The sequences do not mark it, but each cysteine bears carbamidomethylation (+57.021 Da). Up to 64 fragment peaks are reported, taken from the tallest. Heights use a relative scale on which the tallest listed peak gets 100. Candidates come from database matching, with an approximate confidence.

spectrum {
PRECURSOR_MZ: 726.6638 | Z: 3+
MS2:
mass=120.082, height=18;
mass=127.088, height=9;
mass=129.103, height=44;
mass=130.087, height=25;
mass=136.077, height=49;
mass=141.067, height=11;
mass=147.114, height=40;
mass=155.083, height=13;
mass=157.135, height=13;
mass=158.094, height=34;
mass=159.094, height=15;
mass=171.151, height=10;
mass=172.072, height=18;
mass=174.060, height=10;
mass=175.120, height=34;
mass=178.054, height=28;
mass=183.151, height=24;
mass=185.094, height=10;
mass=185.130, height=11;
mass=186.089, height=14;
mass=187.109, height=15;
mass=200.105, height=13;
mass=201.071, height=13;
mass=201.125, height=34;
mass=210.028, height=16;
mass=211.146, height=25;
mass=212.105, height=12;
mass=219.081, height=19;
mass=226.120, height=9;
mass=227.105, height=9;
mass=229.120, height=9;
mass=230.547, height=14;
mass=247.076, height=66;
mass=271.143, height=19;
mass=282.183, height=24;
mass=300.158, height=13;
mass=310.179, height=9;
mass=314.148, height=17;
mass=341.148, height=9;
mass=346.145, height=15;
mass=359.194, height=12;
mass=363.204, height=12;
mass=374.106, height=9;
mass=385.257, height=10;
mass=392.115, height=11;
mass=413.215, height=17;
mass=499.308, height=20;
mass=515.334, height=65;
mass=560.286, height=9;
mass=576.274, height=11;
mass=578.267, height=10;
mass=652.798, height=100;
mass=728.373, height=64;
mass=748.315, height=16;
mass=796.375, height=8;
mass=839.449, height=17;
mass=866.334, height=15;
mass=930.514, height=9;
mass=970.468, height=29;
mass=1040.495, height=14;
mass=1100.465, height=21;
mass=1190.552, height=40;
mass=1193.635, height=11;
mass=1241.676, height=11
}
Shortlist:
1) NAQAIEDM[Oxidation]VGYAQETQHEK, fairly high
Elemental formula: C90H140N26O35S | Protein: 26S proteasome non-ATPase regulatory subunit 1 (PSMD1, Q99460) | Location: 525-543 | Taxon: Homo sapiens
Explained peaks: y1 +K = 147.114, y3 +HE = 413.215, y4 2+ +Q = 271.143, y8 = 970.468, y10 +GY = 1190.552, b2 +NA = 186.089, b3 +Q = 314.148, y1-H2O = 129.103, y1-NH3 = 130.087, a2 = 158.094, internal-EDM[Oxidation]-H2O = 374.106, internal-EDM[Oxidation] = 392.115, immonium Y = 136.077

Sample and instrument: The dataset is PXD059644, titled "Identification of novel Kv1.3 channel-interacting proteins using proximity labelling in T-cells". Source organism: Homo sapiens. Experimental condition: strain: Jurkat clone E6-1; material: cells; medium: RPMI-1640 with 10% FBS. Proteolysis: trypsin. Data were collected on Q Exactive. Multiply charged fragments may be listed at their singly charged m/z, since the data were charge-deconvoluted.